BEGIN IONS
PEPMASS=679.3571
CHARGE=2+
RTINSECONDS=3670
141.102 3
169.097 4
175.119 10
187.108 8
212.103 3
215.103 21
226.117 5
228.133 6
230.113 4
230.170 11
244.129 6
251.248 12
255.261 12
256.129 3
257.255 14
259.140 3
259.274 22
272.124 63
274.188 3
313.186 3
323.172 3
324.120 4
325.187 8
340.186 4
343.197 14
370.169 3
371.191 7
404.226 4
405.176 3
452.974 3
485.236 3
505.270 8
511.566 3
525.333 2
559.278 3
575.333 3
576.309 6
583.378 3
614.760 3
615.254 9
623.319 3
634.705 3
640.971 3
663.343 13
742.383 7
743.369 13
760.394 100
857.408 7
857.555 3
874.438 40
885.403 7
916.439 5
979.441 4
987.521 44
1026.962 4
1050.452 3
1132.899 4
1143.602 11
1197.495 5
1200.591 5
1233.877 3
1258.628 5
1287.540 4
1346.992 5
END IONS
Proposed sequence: VDGVLNPSATQTR - confident, 99%
Modifications: none
Elemental formula: C56H96N18O21
Calculated monoisotopic mass: 1356.6997 Da
Mass error: -0.1 ppm
Intensity explained: 70%
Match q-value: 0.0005
Order not shown by the fragments: Q11-T12
Annotation:
y1 +R: 175.12
y3 +QT: 404.23
y4 +T: 505.27
y5 +A: 576.31
y6 +S: 663.34
y7 +P: 760.39
y8 +N: 874.44
y9 +L: 987.52
y11 +GV: 1143.60
y12 +D: 1258.63
b2 +VD: 215.10
b3 +G: 272.12
b4 +V: 371.19
y2-NH3: 259.14
y5-NH3: 559.28
y6-H2O(2+): 323.17
y7-H2O: 742.38
y7-NH3: 743.37
y8-NH3: 857.41
a2: 187.11
a3: 244.13
a4: 343.20
int. NP: 212.10
int. LN: 228.13
int. TQ: 230.11
int. PSA: 256.13
int. LNP: 325.19
int. NPSA: 370.17
int. PSATQ: 485.24

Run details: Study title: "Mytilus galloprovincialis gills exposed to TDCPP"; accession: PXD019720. The sample analysed here came from Mytilus galloprovincialis. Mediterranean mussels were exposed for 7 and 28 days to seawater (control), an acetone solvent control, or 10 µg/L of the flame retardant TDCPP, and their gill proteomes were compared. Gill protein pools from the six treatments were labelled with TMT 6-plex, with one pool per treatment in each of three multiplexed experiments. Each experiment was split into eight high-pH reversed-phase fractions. Conditions of this sample: run type: fraction series; material: gills; mixed conditions: control, solvent control (acetone) and TDCPP 10 µg/L at 7 and 28 days; extract: high pH reversed-phase peptide fraction; fraction: fraction 1. The proteins were cleaved with trypsin. Source instrument: LTQ Orbitrap Elite.